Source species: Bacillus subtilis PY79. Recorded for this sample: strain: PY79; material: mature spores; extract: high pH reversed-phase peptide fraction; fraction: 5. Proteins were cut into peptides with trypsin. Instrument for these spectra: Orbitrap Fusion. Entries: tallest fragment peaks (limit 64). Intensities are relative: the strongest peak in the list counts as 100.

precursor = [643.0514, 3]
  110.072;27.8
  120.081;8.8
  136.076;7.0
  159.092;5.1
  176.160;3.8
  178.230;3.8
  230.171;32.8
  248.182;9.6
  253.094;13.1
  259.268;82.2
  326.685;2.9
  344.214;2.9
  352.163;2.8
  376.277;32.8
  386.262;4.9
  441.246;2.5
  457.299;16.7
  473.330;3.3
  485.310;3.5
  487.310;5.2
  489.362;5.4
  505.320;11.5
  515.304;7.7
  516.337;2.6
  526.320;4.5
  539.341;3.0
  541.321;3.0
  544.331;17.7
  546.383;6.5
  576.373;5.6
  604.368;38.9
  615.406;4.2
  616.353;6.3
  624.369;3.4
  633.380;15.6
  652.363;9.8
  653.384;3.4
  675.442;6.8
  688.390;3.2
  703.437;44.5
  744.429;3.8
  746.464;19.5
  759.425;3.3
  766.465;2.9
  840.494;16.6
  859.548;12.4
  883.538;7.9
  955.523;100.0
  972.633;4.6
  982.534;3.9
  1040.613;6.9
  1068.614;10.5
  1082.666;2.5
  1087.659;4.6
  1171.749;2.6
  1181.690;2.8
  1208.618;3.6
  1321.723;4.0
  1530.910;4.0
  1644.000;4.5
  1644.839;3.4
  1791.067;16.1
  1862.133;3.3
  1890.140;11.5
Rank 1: [TMT6plex]-GVAFVHDILLQEK[TMT6plex] - 99%
Mods: a TMT 6/10/11-plex tag on the N-terminus and a TMT 6/10/11-plex tag on K13; Calculated monoisotopic mass: 1926.1344 Da; Share of listed intensity explained: 64%; Backbone bonds with an ion: 11 of 12; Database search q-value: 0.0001; Protein's organism: Bacillus subtilis; Neutral mass: 1926.132 Da; Order taken from the database: G1-V2
Matched peaks: y(1)+ +K[TMT6plex] 376.277, y(2)+ +E 505.320, y(3)+ +Q 633.380, y(4)+ +L 746.464, y(5)+ +L 859.548, y(6)+ +I 972.633, y(7)+ +D 1087.659, y(7)++ 544.331, b(2)+ +[TMT6plex]-GV 386.262, b(3)+ +A 457.299, b(4)+ +F 604.368, b(5)+ +V 703.437, b(6)+ +H 840.494, b(7)+ +D 955.523, b(8)+ +I 1068.614, b(9)+ +L 1181.690, y(2)-H2O+ 487.310, y(3)-NH3+ 616.353, a(4)+ 576.373, a(5)+ 675.442, a(8)+ 1040.613, internal-HD 253.094, internal-VHD 352.163, Imm-H 110.072, Imm-F 120.081, whole tag 230.171